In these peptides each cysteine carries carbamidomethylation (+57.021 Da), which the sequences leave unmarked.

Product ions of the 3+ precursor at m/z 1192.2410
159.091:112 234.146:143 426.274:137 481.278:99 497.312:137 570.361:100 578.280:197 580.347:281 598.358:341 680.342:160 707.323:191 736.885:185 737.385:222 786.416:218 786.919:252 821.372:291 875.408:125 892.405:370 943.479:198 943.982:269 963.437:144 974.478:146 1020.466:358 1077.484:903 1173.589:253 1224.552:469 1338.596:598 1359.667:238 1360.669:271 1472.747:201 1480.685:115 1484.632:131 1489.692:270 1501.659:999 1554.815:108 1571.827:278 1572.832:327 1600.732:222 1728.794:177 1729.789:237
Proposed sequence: IVGGVATPSGNGYWLVSSTGAVYNFGGAANEGDTASK (prob. 99%)
Molecular formula: C157H236N42O54 | Theoretical neutral mass: 3573.7012 Da | Error: -0.0 ppm | Backbone bonds with an ion: 20 of 36 | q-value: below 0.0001 | Order not fixed by the main ion series: I1-V5, P8-Y13, S17-T19, G20-A21, G32-A35, S36-K37
Peak identities:
| m/z | ion |
|---|---|
| 234.146 | y2 |
| 578.280 | y6 |
| 707.323 | y7 |
| 821.372 | y8 |
| 892.405 | y9 |
| 963.437 | y10 |
| 1020.466 | y11 |
| 1077.484 | y12 |
| 1224.552 | y13 |
| 1338.596 | y14 |
| 1501.659 | y15 |
| 1600.732 | y16 |
| 1728.794 | y18 |
| 426.274 | b5 |
| 497.312 | b6 |
| 598.358 | b7 |
| 1173.589 | b13 |
| 1359.667 | b14 |
| 1472.747 | b15 |
| 1571.827 | b16 |
| 1484.632 | y15-NH3 |
| 1480.685 | y30-NH3++ |
| 580.347 | b7-H2O |
| 570.361 | a7 |
| 159.091 | imm(W) |
| 1360.669 | b14 iso1 |
| 1572.832 | b16 iso1 |
| 1729.789 | y18 iso1 |

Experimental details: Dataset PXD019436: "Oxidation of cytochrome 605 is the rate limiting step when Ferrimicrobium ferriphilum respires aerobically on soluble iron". The sample was obtained from Ferrimicrobium acidiphilum DSM 19497. The sample: strain: DSM 19497; material: cells. The protein sample was treated with trypsin for digestion. How were the spectra acquired? On Orbitrap Fusion, using HCD.